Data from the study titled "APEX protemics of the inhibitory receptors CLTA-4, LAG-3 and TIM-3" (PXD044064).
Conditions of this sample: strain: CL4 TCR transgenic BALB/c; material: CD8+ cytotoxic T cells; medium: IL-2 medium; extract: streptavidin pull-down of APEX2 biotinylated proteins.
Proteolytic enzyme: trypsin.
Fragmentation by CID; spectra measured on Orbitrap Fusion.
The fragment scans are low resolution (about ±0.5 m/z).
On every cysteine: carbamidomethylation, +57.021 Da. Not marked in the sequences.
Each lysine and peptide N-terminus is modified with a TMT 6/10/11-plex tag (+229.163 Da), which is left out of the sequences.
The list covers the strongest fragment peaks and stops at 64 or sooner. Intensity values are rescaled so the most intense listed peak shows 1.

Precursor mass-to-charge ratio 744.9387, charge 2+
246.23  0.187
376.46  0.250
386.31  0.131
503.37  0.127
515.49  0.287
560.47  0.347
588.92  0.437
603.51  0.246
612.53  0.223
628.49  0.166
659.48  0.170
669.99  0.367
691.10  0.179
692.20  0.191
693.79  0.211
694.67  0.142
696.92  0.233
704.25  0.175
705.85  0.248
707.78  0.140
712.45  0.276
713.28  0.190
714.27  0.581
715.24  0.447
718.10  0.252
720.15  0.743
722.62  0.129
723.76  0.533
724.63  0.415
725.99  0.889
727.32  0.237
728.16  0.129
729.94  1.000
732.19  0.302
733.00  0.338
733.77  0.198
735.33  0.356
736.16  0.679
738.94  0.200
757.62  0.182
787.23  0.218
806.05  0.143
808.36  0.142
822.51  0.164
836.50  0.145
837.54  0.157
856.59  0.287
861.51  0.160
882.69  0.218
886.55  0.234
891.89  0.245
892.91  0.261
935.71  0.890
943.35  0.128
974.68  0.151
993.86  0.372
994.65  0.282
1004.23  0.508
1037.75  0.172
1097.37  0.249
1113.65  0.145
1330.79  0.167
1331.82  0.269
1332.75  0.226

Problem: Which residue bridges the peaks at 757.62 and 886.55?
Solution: The peaks are 128.93 apart, matching glutamate (E) with residue mass 129.04.

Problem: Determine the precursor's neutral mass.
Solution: Result 1487.863 Da; calc: (m/z − 1.00728) × 2.

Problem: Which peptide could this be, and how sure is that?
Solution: GVEIEEGGIK
Match probability: 99%

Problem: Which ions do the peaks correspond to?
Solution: {"736.16": "precursor-H2O++", "515.49": "b3", "376.46": "y1", "603.51": "y4", "886.55": "b6", "757.62": "b5", "628.49": "b4", "861.51": "y6", "974.68": "y7", "1113.65": "b9", "386.31": "b2"}

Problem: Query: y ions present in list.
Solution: y1, y4, y6 and y7.

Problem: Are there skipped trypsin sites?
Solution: None were missed.